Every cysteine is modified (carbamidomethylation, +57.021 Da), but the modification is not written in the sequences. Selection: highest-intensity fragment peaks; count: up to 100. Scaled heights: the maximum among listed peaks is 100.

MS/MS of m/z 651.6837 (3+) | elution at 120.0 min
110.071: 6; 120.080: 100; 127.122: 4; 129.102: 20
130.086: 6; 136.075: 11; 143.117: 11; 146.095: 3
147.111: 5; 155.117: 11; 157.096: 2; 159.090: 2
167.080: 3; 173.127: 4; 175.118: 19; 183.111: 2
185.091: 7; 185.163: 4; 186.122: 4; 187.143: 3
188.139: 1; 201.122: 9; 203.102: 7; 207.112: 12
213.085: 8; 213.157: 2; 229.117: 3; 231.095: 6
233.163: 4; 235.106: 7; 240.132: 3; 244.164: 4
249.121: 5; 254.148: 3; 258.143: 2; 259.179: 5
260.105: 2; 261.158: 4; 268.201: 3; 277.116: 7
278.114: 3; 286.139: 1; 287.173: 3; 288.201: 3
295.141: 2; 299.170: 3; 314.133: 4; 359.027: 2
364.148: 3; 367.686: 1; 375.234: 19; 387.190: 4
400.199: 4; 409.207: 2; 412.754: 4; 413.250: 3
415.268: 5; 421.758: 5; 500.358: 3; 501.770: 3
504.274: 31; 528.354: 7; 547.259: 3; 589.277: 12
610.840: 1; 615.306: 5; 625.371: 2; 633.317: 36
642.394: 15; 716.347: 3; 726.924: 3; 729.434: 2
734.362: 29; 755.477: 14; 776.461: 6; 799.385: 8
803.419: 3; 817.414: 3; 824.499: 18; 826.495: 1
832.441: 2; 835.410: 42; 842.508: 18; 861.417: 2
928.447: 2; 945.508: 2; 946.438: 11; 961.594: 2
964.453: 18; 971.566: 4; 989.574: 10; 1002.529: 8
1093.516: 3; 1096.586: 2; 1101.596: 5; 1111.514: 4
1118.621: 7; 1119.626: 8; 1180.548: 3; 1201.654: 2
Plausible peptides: {"(+26)-KLFIGGLSFETTEESLR": "more likely than not"}
Fragment assignments:
- imm(F), 120.080
- a1, 127.122
- b1, 155.117
- int LS-28, 173.127
- y1, 175.118
- int LS-18, 183.111
- int TT-18, 185.091
- int LS, 201.122
- int TT, 203.102
- int SF-28, 207.112
- int ET-18, 213.085
- int ET, 231.095
- int LF-28, 233.163
- int SF, 235.106
- int GLS-18, 240.132
- int FE-28, 249.121
- int GLS, 258.143
- int LF, 261.158
- b2, 268.201
- int FE, 277.116
- y2, 288.201
- int SFE, 364.148
- y6^2, 367.686
- y3, 375.234
- y7-18^2, 409.207
- b8-18^2, 412.754
- b3, 415.268
- b8^2, 421.758
- a4, 500.358
- y4, 504.274
- b4, 528.354
- y9-18^2, 547.259
- y5-18, 615.306
- b6-17, 625.371
- y5, 633.317
- b6, 642.394
- y6-18, 716.347
- y6, 734.362
- b7, 755.477
- b8-18, 824.499
- y7, 835.410
- b8, 842.508
- y8-18, 946.438
- y8, 964.453
- b9-18, 971.566
- b9, 989.574
- y9-18, 1093.516
- b10-17, 1101.596
- y9, 1111.514
- b10, 1118.621
- b10+i, 1119.626
- y10-18, 1180.548
- b11-18, 1201.654

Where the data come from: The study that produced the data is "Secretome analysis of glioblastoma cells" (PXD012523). The biological material was derived from Homo sapiens. Sample conditions: strain: LN308 glioblastoma cell line; material: conditioned medium (secretome); medium: serum-free DMEM; extract: ethanol-precipitated proteins, tryptic digest. For digestion, trypsin was used. The fragmentation method was HCD, and the measurements were made on Q Exactive.